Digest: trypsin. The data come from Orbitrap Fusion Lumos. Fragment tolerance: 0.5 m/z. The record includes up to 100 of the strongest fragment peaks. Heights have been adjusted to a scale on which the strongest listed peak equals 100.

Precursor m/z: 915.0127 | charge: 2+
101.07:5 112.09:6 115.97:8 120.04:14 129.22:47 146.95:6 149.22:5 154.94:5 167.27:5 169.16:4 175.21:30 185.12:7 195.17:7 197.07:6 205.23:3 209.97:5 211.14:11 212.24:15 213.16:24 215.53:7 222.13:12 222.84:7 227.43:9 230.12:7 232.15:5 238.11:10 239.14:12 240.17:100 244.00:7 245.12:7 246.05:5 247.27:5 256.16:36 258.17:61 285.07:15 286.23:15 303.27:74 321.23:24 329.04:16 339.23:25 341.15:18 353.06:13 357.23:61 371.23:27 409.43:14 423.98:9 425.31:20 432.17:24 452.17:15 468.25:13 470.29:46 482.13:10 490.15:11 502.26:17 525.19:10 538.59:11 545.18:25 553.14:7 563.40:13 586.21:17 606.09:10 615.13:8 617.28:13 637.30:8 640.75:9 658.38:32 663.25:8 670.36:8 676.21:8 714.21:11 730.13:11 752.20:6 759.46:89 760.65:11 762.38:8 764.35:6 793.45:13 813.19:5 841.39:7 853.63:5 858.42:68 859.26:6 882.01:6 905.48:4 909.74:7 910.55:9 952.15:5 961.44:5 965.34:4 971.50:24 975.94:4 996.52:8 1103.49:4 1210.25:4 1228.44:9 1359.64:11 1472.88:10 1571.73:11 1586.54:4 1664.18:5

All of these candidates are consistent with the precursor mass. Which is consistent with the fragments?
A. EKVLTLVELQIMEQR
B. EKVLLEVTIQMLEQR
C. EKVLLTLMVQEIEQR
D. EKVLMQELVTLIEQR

D fits best. Matching b and y ions: 12 for A, 12 for B, 11 for C and 18 for D.

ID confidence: 99%
Interpreted peaks: 240.17 [b2-H2O] | 759.46 [y6] | 303.27 [y2] | 858.42 [y7 or b7] | 357.23 [b3] | 258.17 [b2] | 470.29 [b4] | 658.38 [y5] | 175.21 [y1] | 545.18 [y4] | 339.23 [b3-H2O] | 432.17 [y3] | 971.50 [b8 or y8] | 285.07 [y2-H2O] | 452.17 [b4-H2O] | 760.65 [y6 isotope] | 1359.64 [y11] | 1571.73 [y13] | 1472.88 [y12] | 230.12 [a2]